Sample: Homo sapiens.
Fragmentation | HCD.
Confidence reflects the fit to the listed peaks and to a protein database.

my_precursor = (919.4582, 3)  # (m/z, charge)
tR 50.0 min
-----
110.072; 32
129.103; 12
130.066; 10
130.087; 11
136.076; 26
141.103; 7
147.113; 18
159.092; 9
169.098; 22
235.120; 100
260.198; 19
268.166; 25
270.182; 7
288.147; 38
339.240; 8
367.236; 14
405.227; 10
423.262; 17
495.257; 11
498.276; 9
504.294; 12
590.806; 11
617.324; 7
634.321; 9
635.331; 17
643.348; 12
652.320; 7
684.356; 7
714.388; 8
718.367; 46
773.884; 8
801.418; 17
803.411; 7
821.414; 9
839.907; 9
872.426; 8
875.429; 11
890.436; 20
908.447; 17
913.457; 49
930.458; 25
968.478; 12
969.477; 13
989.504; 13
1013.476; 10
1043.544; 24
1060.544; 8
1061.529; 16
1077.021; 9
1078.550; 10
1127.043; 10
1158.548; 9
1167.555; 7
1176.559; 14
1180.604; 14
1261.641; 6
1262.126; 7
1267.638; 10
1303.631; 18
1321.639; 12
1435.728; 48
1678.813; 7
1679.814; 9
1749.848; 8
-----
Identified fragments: 110.07: imm(H), 129.10: y1-H2O, 130.09: y1-NH3, 136.08: imm(Y), 141.10: internal-PA-CO, 147.11: y1, 159.09: imm(W), 169.10: internal-PA, 235.12: b2, 260.20: y2, 268.17: internal-PAV, 270.18: internal-AVV, 288.15: b3-H2O, 367.24: internal-PAVV, 405.23: b4, 423.26: y3, 495.26: b9-H2O(2+), 498.28: internal-PAVVM, 504.29: b5, 590.81: y10(2+), 617.32: b6-H2O, 634.32: y11(2+), 635.33: b6, 643.35: y5, 652.32: b12-H2O(2+), 684.36: internal-PAVVMW, 714.39: y6, 718.37: y13(2+), 773.88: y14-H2O(2+), 801.42: y7, 803.41: b7-H2O, 821.41: b7, 839.91: y15(2+), 875.43: y16(2+), 890.44: b8-H2O, 908.45: b8, 913.46: parent-H2O(3+), 930.46: y8, 968.48: y18(2+), 969.48: b18-H2O(2+), 989.50: b9-H2O, 1013.48: b19-NH3(2+), 1043.54: y9, 1060.54: b10-H2O, 1061.53: y19(2+), 1077.02: b21-H2O(2+), 1078.55: b10, 1127.04: y20(2+), 1158.55: b22-H2O(2+), 1167.56: b22(2+), 1180.60: y10, 1267.64: y11, 1303.63: b12-H2O, 1321.64: b12, 1435.73: y13, 1678.81: y15, 1679.81: y15+i, 1749.85: y16
Assignment: HPAVVMWSVANEPASHLESAGYYLK 0.99
Modifications: none
Intensity explained: 95%
Neutral mass: 2755.353 Da
Order not shown by the fragments: H1-P2, A3-V4, N11-E12, P13-A14, G21-Y22